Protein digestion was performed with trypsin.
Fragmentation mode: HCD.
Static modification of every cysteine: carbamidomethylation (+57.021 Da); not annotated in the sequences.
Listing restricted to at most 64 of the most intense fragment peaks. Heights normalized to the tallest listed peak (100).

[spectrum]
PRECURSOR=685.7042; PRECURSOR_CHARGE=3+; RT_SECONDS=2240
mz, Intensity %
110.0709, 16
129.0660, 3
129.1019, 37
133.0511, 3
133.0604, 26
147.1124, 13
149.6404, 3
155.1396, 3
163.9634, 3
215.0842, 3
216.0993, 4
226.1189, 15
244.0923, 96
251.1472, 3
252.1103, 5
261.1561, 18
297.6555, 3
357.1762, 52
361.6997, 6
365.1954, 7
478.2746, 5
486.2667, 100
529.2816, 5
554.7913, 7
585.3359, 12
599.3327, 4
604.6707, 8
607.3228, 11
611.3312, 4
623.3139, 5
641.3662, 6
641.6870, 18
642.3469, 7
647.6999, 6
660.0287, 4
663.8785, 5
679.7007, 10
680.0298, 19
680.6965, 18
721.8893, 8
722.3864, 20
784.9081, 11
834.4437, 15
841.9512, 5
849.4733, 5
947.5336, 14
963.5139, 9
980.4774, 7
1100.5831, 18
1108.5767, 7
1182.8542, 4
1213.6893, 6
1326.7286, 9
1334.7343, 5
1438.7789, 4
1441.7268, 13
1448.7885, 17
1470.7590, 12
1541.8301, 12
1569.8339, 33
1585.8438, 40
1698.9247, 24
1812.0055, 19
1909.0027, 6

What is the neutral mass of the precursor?
First m/z − 1.00728, then × 3: 2054.091 Da.

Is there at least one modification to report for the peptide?
Nope.

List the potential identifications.
- DQLIHNLLKEEHVPQNK, probability 0.99

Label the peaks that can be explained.
y4 at 486.2667, b2 at 244.0923, b3 at 357.1762, y13 at 1585.8438, y1-H2O at 129.1019, b13 at 1569.8339, y14 at 1698.9247, y6 at 722.3864, p-NH3+++ at 680.0298, y15 at 1812.0055, y2 at 261.1561, y12 at 1448.7885, immonium H at 110.0709, b7 at 834.4437, PQ internal at 226.1189, b8 at 947.5336, y1 at 147.1124, y5 at 585.3359, b12 at 1470.7590, a13 at 1541.8301, b5 at 607.3228, y13-NH3++ at 784.9081, p-H2O+++ at 679.7007, y15+++ at 604.6707, y8 at 980.4774, y9 at 1108.5767, IHN internal at 365.1954, y9++ at 554.7913, b16 at 1909.0027, y6++ at 361.6997, HN internal at 252.1103, LIHN internal at 478.2746, y11 at 1334.7343, a2 at 216.0993, y10++ at 611.3312, IH internal at 251.1472